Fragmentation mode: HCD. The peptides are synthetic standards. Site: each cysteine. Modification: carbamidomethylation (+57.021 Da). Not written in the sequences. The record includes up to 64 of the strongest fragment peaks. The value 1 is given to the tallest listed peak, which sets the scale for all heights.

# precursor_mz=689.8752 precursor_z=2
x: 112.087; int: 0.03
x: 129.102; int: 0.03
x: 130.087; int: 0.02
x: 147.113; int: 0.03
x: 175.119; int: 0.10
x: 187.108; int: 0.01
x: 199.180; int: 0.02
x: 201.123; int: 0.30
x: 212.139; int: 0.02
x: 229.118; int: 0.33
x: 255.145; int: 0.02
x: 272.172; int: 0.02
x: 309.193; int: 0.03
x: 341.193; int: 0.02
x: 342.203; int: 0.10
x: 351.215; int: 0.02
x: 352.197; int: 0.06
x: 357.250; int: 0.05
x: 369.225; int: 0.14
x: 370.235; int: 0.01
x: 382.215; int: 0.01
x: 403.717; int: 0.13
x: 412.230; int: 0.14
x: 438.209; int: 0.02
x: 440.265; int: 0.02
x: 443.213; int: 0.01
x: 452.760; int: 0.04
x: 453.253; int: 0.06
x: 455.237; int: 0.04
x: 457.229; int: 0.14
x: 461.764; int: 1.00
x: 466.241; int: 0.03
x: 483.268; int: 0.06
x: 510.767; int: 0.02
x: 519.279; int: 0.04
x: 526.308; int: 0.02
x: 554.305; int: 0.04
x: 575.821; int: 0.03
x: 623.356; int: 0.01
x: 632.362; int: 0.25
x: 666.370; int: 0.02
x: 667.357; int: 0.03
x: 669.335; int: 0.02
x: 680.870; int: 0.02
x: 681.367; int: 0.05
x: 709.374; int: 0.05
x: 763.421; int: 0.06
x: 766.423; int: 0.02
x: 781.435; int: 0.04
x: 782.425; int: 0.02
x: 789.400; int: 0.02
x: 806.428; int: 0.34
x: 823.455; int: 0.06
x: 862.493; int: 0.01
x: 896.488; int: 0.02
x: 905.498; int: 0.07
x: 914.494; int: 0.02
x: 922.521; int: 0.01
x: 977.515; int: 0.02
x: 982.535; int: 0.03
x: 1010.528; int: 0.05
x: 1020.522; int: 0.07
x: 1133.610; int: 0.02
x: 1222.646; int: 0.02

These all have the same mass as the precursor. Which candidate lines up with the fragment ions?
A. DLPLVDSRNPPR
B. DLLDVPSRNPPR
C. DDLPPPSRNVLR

B, that is, DLLDVPSRNPPR. b and y ion matches: 9 for A, 16 for B and 2 for C.

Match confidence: 0.99
Interpreted peaks:
- imm. R-NH3, 112.087
- y(1), 175.119
- a(2), 201.123
- b(2), 229.118
- y(2)-NH3, 255.145
- y(2), 272.172
- internal PSR, 341.193
- b(3), 342.203
- y(3)-H2O, 351.215
- y(3)-NH3, 352.197
- y(3), 369.225
- y(7)-NH3(2+), 403.717
- y(7)(2+), 412.230
- internal VPSR, 440.265
- y(8)-H2O(2+), 452.760
- y(8)-NH3(2+), 453.253
- internal PSRN, 455.237
- b(4), 457.229
- y(8)(2+), 461.764
- y(4)-NH3, 466.241
- y(4), 483.268
- y(9)-NH3(2+), 510.767
- y(9)(2+), 519.279
- y(10)(2+), 575.821
- y(11)-H2O(2+), 623.356
- y(11)(2+), 632.362
- precursor-H2O(2+), 680.870
- precursor-NH3(2+), 681.367
- y(6)-NH3, 709.374
- y(7)-NH3, 806.428
- y(7), 823.455
- b(8), 896.488
- y(8)-NH3, 905.498
- y(8), 922.521
- a(9), 982.535
- b(9), 1010.528
- y(9)-NH3, 1020.522
- y(10)-NH3, 1133.610